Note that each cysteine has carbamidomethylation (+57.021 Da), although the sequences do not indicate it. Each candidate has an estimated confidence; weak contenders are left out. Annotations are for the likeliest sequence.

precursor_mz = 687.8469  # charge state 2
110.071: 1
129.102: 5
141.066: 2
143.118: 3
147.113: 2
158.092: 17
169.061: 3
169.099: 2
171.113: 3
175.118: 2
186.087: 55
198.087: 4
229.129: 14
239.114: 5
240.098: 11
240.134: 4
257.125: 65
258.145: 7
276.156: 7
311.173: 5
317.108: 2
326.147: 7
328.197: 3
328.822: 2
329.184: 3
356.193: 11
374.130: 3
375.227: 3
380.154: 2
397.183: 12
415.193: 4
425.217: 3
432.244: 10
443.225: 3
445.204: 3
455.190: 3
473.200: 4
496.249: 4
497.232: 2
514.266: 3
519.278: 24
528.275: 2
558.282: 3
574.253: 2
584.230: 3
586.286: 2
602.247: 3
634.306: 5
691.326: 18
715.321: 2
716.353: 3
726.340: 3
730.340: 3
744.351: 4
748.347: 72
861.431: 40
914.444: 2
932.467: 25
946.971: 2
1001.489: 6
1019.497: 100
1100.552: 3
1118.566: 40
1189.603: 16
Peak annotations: 147.113: y1; 276.156: y2; 375.227: y3; 432.244: y4; 519.278: y5; 634.306: y6; 691.326: y7; 748.347: y8; 861.431: y9; 932.467: y10; 1019.497: y11; 1118.566: y12; 1189.603: y13; 186.087: b2; 257.125: b3; 356.193: b4; 443.225: b5; 514.266: b6; 129.102: y1-H2O; 258.145: y2-H2O; 730.340: y8-H2O; 1001.489: y11-H2O; 1100.552: y12-H2O; 169.061: b2-NH3; 239.114: b3-H2O; 240.098: b3-NH3; 425.217: b5-H2O; 496.249: b6-H2O; 497.232: b6-NH3; 158.092: a2; 229.129: a3; 328.197: a4; 143.118: int AV-CO; 171.113: int AV; 317.108: int GGDS; 329.184: int AAVS
Top hit: NAAVSAIGGDSGVEK 99%
Formula: C56H95N17O23
Calculated mass: 1373.6787 Da
Mass error: +0.4 ppm
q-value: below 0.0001
Taxon: Toxoplasma gondii
Precursor neutral mass: 1373.679 Da
Order not fixed by the main ion series: N1-A2

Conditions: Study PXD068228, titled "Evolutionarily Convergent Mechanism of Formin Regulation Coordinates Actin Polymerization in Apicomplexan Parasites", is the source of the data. Sample species: Toxoplasma gondii ME49. Sample details: strain: ME49; extract: in-gel tryptic digest. The sample was digested using trypsin. Spectra were acquired on Orbitrap Eclipse.